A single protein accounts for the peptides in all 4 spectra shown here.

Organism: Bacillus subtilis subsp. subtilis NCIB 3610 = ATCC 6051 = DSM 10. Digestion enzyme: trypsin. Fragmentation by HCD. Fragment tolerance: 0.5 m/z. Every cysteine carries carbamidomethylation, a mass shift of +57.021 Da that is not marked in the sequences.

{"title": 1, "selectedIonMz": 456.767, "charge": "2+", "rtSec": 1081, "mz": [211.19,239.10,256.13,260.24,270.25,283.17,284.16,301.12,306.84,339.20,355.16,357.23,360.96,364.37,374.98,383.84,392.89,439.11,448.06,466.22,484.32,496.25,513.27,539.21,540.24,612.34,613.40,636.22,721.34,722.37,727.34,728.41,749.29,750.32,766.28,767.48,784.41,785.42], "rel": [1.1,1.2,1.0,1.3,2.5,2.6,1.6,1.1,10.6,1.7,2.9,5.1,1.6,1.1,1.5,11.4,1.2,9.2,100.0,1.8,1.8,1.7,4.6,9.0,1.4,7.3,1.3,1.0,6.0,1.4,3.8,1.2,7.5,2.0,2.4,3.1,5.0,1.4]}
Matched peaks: {"357.23": "y(3)", "513.27": "y(4)", "612.34": "y(5)", "306.84": "y(5)++", "727.34": "y(6)", "784.41": "y(7)", "766.28": "b(7)", "355.16": "y(6)-H2O++", "767.48": "y(7)-NH3", "283.17": "b(3)-H2O", "539.21": "b(5)-NH3", "749.29": "b(7)-NH3", "383.84": "b(7)++ or y(7)-H2O++", "448.06": "prec-H2O++", "540.24": "b(5)-NH3 isotope", "613.40": "y(5) isotope", "728.41": "y(6) isotope", "750.32": "b(7)-NH3 isotope", "785.42": "y(7) isotope"}
Best hit: QGDVRPLK, confident, 99%

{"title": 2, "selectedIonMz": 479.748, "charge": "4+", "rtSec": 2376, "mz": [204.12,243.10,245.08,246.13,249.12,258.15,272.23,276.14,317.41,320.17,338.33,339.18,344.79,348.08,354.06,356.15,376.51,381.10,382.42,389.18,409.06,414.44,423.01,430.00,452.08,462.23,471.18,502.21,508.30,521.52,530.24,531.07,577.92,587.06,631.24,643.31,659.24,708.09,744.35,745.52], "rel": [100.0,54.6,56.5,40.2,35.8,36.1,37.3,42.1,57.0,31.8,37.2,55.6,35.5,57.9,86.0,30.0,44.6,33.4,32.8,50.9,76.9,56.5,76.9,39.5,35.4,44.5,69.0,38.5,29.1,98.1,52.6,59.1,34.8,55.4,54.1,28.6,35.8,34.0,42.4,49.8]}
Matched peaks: {"276.14": "y(2)", "389.18": "y(3)", "502.21": "y(4)", "631.24": "y(5)", "744.35": "y(6)", "356.15": "b(3)", "530.24": "b(9)++", "643.31": "b(11)++", "708.09": "b(12)++", "354.06": "b(6)++ or b(9)+++"}
Best hit: HM(+15.99)AHDVHNTLLEIIEK, confident, 99%

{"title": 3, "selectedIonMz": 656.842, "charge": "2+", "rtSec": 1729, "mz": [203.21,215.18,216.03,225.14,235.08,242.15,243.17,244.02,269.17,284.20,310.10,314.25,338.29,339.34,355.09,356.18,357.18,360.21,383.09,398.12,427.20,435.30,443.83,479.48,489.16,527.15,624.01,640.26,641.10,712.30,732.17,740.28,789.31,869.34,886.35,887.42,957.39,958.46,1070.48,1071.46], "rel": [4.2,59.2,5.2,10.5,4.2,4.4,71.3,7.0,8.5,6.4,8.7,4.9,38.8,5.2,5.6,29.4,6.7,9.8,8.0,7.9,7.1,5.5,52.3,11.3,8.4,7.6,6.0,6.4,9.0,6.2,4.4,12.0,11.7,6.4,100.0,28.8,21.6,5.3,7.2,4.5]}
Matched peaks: {"360.21": "y(3)", "489.16": "y(4)", "732.17": "y(6)", "789.31": "y(7)", "886.35": "y(8)", "443.83": "y(8)++", "957.39": "y(9)", "479.48": "y(9)++", "1070.48": "y(10)", "243.17": "b(2)", "356.18": "b(3)", "427.20": "b(4)", "869.34": "y(8)-NH3", "225.14": "b(2)-H2O", "338.29": "b(3)-H2O", "215.18": "a(2)", "357.18": "b(3) isotope", "887.42": "y(8) isotope", "958.46": "y(9) isotope", "1071.46": "y(10) isotope"}
Best hit: ELLAPGNEENVK, confident, 99%

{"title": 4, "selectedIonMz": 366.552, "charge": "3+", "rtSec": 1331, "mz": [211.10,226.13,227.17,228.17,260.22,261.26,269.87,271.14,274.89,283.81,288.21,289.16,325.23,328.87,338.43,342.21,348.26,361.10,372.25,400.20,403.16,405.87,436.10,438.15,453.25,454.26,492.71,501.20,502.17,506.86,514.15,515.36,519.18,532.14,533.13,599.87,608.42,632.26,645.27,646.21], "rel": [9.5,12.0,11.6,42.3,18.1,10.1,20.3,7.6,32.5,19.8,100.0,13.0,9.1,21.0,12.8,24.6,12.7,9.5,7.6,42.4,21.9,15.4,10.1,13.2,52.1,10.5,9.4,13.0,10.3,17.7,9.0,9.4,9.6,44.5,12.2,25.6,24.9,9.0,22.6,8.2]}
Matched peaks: {"288.21": "y(2)", "403.16": "y(3)", "532.14": "y(4)", "645.27": "y(5)", "228.17": "b(2)", "325.23": "b(3)", "453.25": "b(4)", "283.81": "b(5)++", "348.26": "b(6)++", "405.87": "b(7)++", "271.14": "y(2)-NH3", "211.10": "b(2)-NH3", "454.26": "b(4) isotope", "533.13": "y(4) isotope", "646.21": "y(5) isotope"}
Best hit: RAPKLEDLR, confident, 99%

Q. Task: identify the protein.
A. Sulfite reductase [NADPH] flavoprotein alpha-component (cysJ, O32214).

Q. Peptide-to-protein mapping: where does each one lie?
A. RAPKLEDLR (143-151), QGDVRPLK (308-315), ELLAPGNEENVK (346-357), HMAHDVHNTLLEIIEK (563-578).

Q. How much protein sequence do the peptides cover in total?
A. Sequence coverage: 45/605 residues, 7%.